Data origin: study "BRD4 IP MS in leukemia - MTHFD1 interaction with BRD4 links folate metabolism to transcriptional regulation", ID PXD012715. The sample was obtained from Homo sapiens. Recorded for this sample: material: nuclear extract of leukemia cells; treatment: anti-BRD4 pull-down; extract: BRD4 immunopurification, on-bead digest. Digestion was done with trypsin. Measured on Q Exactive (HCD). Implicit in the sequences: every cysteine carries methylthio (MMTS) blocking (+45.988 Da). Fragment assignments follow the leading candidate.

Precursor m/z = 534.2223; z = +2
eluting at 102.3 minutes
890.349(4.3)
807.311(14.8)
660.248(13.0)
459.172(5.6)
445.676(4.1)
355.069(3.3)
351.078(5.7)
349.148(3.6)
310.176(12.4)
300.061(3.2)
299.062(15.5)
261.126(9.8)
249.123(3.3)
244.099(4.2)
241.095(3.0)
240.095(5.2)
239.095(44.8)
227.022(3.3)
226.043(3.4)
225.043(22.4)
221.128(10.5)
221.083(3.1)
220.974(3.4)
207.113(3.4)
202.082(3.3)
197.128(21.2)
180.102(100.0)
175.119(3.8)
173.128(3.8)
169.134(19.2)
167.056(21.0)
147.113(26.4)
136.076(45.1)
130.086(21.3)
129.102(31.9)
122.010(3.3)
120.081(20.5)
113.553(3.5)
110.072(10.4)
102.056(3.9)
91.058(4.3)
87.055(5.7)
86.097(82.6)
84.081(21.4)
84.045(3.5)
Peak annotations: 147.113 (y1 +K), 310.176 (y2 +Y), 459.172 (y3 +C), 660.248 (y5 +SN), 807.311 (y6 +F), 261.126 (b2 +LM(+15.99)), 129.102 (y1-H2O), 130.086 (y1-NH3), 890.349 (y7-CH4SO), 197.128 (b2-CH4SO), 349.148 (int(FSN)), 351.078 (int(SNC)), 84.081 (imm. K-NH3), 86.097 (imm. L/I), 87.055 (imm. N), 120.081 (imm. F), 136.076 (imm. Y)
Sequence: LM(+15.99)FSNCYK, probability 99%
Modified residues: oxidation on M2
Precursor mass error: +1.4 ppm
Explained intensity: 52%
Bond coverage: 5 of 7
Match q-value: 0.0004